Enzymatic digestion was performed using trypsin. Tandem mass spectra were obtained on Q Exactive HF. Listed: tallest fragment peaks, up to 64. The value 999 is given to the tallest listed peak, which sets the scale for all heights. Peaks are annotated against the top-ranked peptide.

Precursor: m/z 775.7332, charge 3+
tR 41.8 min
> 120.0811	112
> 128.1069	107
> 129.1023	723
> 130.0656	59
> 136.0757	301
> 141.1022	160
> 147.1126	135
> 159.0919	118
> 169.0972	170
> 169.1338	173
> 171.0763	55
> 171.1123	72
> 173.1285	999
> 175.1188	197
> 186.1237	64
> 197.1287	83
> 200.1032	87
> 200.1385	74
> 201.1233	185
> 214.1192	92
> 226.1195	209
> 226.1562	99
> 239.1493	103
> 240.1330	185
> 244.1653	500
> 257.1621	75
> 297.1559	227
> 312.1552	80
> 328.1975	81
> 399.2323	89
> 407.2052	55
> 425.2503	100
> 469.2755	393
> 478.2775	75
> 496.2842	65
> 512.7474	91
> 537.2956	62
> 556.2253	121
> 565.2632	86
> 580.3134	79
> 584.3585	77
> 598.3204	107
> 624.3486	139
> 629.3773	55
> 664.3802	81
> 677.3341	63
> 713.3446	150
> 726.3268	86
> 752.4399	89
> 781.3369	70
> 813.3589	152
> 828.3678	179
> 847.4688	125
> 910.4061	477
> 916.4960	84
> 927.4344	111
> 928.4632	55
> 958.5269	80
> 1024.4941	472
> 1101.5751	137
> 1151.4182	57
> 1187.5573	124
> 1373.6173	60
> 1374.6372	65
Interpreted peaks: y1 +K = 147.1126; y2 +P = 244.1653; y4 +PQ = 469.2755; y5 +E = 598.3204; y6 +D = 713.3446; y7 +D = 828.3678; y8 +V = 927.4344; y9 +P = 1024.4941; y9(2+) = 512.7474; y10 +Y = 1187.5573; b2 +TV = 201.1233; y1-18 = 129.1023; y2-18 = 226.1562; y5-18 = 580.3134; y8-17 = 910.4061; a2 = 173.1285; int PA-28 = 141.1022; int PA = 169.0972; int VP-28 = 169.1338; int VP = 197.1287; int AQ = 200.1032; int KA = 200.1385; int PQ = 226.1195; int QK = 257.1621; int PAQ = 297.1559; int PVD = 312.1552; int AQK = 328.1975; int AQKA = 399.2323; int PAQK = 425.2503; int PAQKA = 496.2842; int PVDDE = 556.2253; int PAQKAQ = 624.3486; immonium Y = 136.0757; immonium W = 159.0919
Best candidate: TVPAQKAQKWYPVDDEPQPK
Match confidence: 0.99
Lower-ranked matches: none
PTMs: none
Chemical formula: C106H161N27O32
Monoisotopic mass: 2324.1801 Da
Error: -1.0 ppm
Observed mass: 2324.178 Da
Stretches of unproven order: T1-V2, P3-W10, P17-Q18